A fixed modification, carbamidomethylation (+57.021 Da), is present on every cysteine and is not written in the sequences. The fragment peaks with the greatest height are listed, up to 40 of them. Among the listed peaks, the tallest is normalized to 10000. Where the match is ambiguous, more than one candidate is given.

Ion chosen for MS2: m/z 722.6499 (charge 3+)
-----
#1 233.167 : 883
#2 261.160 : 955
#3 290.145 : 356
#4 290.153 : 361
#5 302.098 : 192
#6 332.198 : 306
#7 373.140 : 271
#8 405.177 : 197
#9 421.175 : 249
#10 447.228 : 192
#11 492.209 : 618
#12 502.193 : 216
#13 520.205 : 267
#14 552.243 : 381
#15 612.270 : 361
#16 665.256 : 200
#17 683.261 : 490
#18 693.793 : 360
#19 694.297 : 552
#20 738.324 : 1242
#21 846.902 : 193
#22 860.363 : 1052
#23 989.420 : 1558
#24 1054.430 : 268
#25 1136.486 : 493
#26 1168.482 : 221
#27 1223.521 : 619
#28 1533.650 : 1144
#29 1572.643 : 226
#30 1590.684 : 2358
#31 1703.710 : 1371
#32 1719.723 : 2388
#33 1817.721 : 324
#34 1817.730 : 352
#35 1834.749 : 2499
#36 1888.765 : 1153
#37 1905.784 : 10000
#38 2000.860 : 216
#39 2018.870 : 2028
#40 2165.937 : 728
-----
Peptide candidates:
  FLADEGFYSFHNWFDDR [near certain]
Elemental formula: C103H128N24O29
Theoretical neutral mass: 2164.9279 Da
Cleavages seen: 14 of 16
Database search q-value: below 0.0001
Precursor neutral mass: 2164.928 Da
Residues the ladder does not order: H11-N12, D16-R17
Fragment annotation: 233.167: a2+; 261.160: b2+; 290.145: y2+; 302.098: int DEG; 332.198: b3+; 405.177: y3+; 447.228: b4+; 552.243: y4+; 612.270: y9++; 693.793: y10++; 694.297: y10++ M+1; 738.324: y5+; 860.363: y13++; 989.420: y7+; 1136.486: y8+; 1223.521: y9+; 1533.650: y11+; 1572.643: y12-H2O+; 1590.684: y12+; 1719.723: y13+; 1817.721: y14-NH3+; 1834.749: y14+; 1888.765: y15-NH3+; 1905.784: y15+; 2000.860: y16-H2O+; 2018.870: y16+; 2165.937: precursor+

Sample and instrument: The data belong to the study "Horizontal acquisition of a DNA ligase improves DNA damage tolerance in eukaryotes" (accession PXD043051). Organism: Adineta vaga. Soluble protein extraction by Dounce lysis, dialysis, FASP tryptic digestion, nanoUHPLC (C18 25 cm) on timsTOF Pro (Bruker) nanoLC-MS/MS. Conditions of this sample: material: whole animal soluble protein extract. Digestion protease: trypsin. What were the spectra measured on? timsTOF Pro.